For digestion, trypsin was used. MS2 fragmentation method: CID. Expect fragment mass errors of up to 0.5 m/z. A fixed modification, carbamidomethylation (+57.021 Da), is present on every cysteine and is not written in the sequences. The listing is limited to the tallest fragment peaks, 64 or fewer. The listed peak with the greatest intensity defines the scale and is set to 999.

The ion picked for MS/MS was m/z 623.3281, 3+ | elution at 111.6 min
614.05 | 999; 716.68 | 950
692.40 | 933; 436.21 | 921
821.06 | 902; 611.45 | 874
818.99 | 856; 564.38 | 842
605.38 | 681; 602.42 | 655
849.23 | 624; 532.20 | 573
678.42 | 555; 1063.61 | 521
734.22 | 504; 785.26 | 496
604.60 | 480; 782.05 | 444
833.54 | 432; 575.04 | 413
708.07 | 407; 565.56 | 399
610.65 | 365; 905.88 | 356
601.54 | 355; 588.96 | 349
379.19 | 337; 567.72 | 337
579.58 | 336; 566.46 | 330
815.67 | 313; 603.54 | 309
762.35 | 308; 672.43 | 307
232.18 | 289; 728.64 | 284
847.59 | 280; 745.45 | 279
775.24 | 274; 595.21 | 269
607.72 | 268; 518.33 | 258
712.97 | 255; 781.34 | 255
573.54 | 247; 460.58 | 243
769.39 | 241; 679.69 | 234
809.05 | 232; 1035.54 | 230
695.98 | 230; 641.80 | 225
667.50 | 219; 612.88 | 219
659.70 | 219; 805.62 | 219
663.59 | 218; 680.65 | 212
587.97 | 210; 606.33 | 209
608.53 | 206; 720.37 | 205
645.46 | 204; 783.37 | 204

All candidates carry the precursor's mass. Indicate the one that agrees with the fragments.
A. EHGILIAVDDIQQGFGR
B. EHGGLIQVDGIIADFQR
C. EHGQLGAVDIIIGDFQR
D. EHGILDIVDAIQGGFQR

Option A.

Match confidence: confident
Peaks accounted for:
232.18,y2+ +GR
379.19,y3+ +F
436.21,y4+ +G
564.38,y5+ +Q
692.40,y6+ +Q
805.62,y7+ +I
1035.54,y9+ +DD
518.33,y9++
567.72,y10++ +V
833.54,b8+
1063.61,b10+ +DD
532.20,b10++
588.96,b11++ +I
745.45,b14++ +QQG
818.99,b15++ +F
847.59,b16++ +G
645.46,b6-H2O+
565.56,y5+ iso1